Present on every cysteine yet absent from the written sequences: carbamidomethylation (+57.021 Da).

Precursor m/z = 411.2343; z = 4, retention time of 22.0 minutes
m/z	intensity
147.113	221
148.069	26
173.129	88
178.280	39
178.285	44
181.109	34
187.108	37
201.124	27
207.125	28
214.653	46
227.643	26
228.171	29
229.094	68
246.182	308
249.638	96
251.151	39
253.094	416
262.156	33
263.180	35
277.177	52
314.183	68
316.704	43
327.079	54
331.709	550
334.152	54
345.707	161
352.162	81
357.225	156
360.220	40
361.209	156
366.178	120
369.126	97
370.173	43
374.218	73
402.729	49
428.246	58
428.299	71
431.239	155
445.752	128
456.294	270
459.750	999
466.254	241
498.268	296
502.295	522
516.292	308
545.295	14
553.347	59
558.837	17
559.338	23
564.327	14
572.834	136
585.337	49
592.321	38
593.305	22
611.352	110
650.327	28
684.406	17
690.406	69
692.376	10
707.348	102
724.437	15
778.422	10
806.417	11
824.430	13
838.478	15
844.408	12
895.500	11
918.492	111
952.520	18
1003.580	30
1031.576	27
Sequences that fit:
1. SLRVPHGGGGIIHDVK (99%)
Elemental formula: C72H120N24O20 | Calculated mass: 1640.9111 Da | Precursor mass error: -1.8 ppm | Cleavages seen: 14 of 15 | Specificity: one end was not made by the enzyme | Residues whose order the peaks leave open: S1-L2
Peak annotations: 459.75 = b10^2+ | 253.09 = internal HD | 516.29 = b11^2+ | 246.18 = y2 | 498.27 = y4 | 456.29 = b4 | 466.25 = b14^3+ | 147.11 = y1 | 345.71 = b6^2+ | 357.23 = b3 | 361.21 = y3 | 431.24 = b9^2+ | 572.83 = b12^2+ | 366.18 = internal IHD | 918.49 = b10 | 611.35 = y5 | 249.64 = y4^2+ | 173.13 = a2 | 352.16 = internal HDV | 374.22 = b7^2+ | 428.30 = a4 | 690.41 = b6 | 229.09 = internal GGGG | 553.35 = b5 | 277.18 = b5^2+ | 402.73 = b8^2+ | 251.15 = internal IH | 181.11 = y3^2+ | 1003.58 = a11 | 228.17 = y2-H2O | 201.12 = b2 | 1031.58 = b11 | 952.52 = y10 | 838.48 = y8 | 724.44 = y6 | 545.30 = y11^2+ | 895.50 = y9

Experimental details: Crosslinking mass spectrometry was used to probe how binding of the delta subunit and HelD reshapes Bacillus subtilis RNA polymerase. RNAP purified from a helD/rpoE deletion strain was assembled alone, with delta, with HelD, or with both. Each complex was crosslinked with sulfo-SDA and analysed unfractionated and as size-exclusion fractions enriched for crosslinked peptides. Recorded for this sample: organism: Bacillus subtilis; material: purified RNA polymerase complex; genotype: RNAP from helD and rpoE (delta) deletion strain; treatment: delta added; extract: SEC-enriched crosslinked peptides; fraction: SEC fraction 8. The enzyme used for digestion was trypsin. Spectrometer: Orbitrap Fusion Lumos.